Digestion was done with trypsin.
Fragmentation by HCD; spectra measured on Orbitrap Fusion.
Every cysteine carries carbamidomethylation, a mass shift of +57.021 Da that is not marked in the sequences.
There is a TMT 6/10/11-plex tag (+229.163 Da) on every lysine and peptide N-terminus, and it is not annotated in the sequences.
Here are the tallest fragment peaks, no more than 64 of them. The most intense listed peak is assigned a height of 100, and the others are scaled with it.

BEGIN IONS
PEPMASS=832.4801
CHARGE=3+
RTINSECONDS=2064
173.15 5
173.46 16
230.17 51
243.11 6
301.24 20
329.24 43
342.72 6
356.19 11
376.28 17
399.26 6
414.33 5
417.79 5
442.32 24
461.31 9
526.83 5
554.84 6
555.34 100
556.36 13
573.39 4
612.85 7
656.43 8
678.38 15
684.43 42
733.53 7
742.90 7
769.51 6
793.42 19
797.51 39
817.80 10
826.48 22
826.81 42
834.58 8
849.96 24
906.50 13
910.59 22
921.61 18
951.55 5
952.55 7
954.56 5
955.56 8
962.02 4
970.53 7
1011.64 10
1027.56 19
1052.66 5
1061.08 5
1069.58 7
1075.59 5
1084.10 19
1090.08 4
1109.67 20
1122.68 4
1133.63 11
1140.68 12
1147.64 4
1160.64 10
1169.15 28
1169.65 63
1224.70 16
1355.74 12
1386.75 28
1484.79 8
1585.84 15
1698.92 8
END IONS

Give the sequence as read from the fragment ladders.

The precursor appears at m/z 832.4801 with charge 3+; its neutral mass is 2494.418 Da.

y ions read from the C-terminal end; the starting point is water plus a proton (19.018):
y1 376.28: +357.26 = K(+229.16)
y2 733.53: +357.25 = K(+229.16)
y3 834.58: +101.05 = T
y4 921.61: +87.03 = S
y5 1052.66: +131.05 = M
y6 1109.67: +57.01 = G
y7 1224.70: +115.03 = D
y8 1355.74: +131.04 = M
y9 1484.79: +129.05 = E
y10 1585.84: +101.05 = T
y11 1698.92: +113.08 = L/I
Gap between the last y ion and the whole peptide (MH+): 796.51 = a gap, not read here

The b series goes from the N-terminus, and its starting value is a proton (1.007):
b1 329.24: +328.23 = V with the terminal +229.16
b2 442.32: +113.08 = L/I
b3 556.36: +114.04 = N
b4 684.43: +128.07 = Q
b5 797.51: +113.08 = L/I
b6 910.59: +113.08 = L/I
b7 1011.64: +101.05 = T
b8 1140.68: +129.04 = E
b10 1386.75: +246.07 = a gap consistent with D + M

It matches VINQILTEMDGMSTKK, which is 2494.411 Da by calculation. The ladders do not distinguish L from I.

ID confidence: secure
Assigned peaks: 230.17 tag ion, 243.11 internal-NQ, 301.24 a(1)+, 329.24 b(1)+, 356.19 internal-INQ, 376.28 y(1)+, 414.33 a(2)+, 417.79 y(3)++, 442.32 b(2)+, 461.31 y(4)++, 526.83 y(5)++, 555.34 y(6)++, 556.36 b(3)+, 612.85 y(7)++, 656.43 a(4)+, 678.38 y(8)++, 684.43 b(4)+, 733.53 y(2)+, 742.90 y(9)++, 769.51 a(5)+, 793.42 y(10)++, 797.51 b(5)+, 826.48 p-H2O+++, 826.81 p-NH3+++, 834.58 y(3)+, 849.96 y(11)++, 906.50 y(12)++, 910.59 b(6)+, 921.61 y(4)+, 962.02 y(13)-NH3++, 970.53 y(13)++, 1011.64 b(7)+, 1027.56 y(14)++, 1052.66 y(5)+, 1084.10 y(15)++, 1109.67 y(6)+, 1122.68 b(8)-H2O+, 1140.68 b(8)+, 1224.70 y(7)+, 1355.74 y(8)+, 1386.75 b(10)+, 1484.79 y(9)+, 1585.84 y(10)+, 1698.92 y(11)+